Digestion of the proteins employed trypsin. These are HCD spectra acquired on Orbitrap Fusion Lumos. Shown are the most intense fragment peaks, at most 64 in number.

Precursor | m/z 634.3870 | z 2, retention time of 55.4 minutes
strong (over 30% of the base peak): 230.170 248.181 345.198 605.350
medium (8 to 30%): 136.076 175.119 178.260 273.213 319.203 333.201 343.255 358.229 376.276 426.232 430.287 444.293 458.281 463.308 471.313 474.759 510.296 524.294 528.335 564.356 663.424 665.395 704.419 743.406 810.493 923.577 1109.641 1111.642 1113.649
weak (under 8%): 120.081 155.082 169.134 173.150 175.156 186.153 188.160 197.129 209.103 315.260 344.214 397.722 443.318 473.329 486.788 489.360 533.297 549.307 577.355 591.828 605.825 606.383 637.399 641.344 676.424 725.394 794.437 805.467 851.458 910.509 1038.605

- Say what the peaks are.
  376.28 y1 +K(tmt), 463.31 y2 +S, 564.36 y3 +T, 663.42 y4 +V, 810.49 y5 +F, 923.58 y6 +I, 345.20 b1 +(tmt)-D, 458.28 b2 +I, 605.35 b3 +F, 704.42 b4 +V, 805.47 b5 +T, 430.29 a2, 577.36 a3, 676.42 a4, 120.08 imm F, 230.17 tag ion

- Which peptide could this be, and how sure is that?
  (tmt)-DIFVTSK(tmt)
Probability correct: 99%